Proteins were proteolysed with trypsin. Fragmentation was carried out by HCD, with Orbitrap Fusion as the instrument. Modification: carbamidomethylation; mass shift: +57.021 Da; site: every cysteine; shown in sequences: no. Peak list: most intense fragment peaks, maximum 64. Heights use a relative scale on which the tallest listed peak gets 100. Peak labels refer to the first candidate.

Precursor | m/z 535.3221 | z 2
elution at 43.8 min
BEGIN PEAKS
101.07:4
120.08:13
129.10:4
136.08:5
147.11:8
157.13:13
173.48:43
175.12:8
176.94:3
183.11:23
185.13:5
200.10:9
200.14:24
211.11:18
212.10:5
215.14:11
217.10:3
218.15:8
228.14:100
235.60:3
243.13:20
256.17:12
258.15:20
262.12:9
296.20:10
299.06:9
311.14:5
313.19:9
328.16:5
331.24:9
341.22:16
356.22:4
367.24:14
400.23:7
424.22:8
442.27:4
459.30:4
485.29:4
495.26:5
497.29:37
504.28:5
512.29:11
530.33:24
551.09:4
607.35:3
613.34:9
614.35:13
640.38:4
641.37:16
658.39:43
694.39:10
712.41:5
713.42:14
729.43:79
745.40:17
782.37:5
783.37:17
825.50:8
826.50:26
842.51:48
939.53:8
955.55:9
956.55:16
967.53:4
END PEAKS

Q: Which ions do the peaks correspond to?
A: Imm-Q 101.07, y1-H2O 129.10, y1 147.11, internal LA-CO 157.13, internal LA 185.13, internal AQ 200.10, a2 200.14, b2-NH3 211.11, y2 218.15, b2 228.14, internal LAQ 313.19, internal QAQ 328.16, y3 331.24, b3 341.22, y4-NH3 442.27, y4 459.30, y5 530.33, y6-NH3 641.37, y6 658.39, y7 729.43, y8 842.51, y9-NH3 939.53, y9 956.55

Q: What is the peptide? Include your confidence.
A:
1) LNLAQAQLAK - 99%
Probable second peptide in the scan: IELVQNPVR (2+), giving y1 175.12, b2 243.13, b3 356.22, y4 485.29, y5 613.34, y6 712.41, y7 825.50